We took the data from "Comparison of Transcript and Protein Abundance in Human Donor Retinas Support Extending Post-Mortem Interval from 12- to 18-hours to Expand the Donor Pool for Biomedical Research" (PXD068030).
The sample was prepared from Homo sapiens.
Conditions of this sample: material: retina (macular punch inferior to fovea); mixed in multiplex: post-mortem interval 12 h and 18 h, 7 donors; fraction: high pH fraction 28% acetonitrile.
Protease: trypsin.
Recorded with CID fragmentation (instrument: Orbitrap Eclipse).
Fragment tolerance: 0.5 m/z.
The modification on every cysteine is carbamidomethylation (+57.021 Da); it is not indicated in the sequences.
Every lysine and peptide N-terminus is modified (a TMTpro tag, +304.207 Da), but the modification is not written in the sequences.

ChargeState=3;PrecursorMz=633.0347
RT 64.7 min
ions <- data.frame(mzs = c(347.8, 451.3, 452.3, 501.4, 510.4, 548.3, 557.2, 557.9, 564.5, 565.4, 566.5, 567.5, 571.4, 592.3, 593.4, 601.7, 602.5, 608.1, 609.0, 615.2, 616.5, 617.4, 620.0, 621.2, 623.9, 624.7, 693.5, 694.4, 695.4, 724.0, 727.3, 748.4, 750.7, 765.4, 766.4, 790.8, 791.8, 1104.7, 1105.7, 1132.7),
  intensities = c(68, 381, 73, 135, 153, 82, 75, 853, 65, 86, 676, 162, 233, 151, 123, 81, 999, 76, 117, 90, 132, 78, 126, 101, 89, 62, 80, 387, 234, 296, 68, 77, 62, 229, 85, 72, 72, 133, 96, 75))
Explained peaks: 451.3 is y1; 566.5 is y2; 694.4 is y3; 347.8 is y3²⁺; 765.4 is y4; 510.4 is b7²⁺; 1132.7 is b8; 602.5 is b9²⁺; 724.0 is b11²⁺; 748.4 is y4-NH3; 501.4 is b7-H2O²⁺; 557.9 is b8-H2O²⁺; 452.3 is y1 13C; 567.5 is y2 13C; 766.4 is y4 13C
Call: LSALNESLAQDK, probability 0.90
Modifications: only the fixed ones; Molecular formula: C70[13C]14H143N17[15N]4O27; Monoisotopic mass: 1896.0813 Da; Explained intensity: 64%; Cleavages seen: 5 of 11; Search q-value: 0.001; Precursor neutral mass: 1896.082 Da; Residues the ladder does not order: L1-S7